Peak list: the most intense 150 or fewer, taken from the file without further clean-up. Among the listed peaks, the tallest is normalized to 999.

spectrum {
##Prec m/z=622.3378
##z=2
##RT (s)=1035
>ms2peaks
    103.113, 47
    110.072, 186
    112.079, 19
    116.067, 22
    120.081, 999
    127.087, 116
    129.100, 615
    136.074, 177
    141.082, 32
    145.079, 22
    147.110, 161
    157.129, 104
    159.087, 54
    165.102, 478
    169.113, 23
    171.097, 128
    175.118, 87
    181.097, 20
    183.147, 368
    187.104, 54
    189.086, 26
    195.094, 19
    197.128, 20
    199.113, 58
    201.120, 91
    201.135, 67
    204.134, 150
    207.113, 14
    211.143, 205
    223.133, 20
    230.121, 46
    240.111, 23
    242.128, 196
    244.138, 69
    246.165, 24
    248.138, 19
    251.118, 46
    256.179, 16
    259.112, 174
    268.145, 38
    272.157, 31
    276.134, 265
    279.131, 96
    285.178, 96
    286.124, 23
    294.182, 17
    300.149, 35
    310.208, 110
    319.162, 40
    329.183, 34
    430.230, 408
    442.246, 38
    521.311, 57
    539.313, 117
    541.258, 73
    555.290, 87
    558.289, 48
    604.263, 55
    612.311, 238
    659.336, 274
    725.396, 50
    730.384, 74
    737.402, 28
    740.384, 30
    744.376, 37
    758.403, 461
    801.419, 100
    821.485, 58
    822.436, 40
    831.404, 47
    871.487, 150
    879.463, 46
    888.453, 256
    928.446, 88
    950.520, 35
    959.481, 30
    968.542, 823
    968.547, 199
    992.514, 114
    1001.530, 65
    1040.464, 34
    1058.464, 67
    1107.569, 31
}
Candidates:
#1 FQPIVTQPEGK	99%
Chemical formula: C57H90N14O17 | Precursor mass error: +0.2 ppm | Bonds covered: 7 of 10
Peak annotations: 120.081 imm. F, 968.542 y9, 758.403 y7, 430.230 y4, 659.336 y6, 276.134 b2, 204.134 y2, 871.487 y8, 541.258 y5-NH3, 558.289 y5, 329.183 int VTQ, 248.138 a2

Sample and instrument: For digestion, trypsin was used.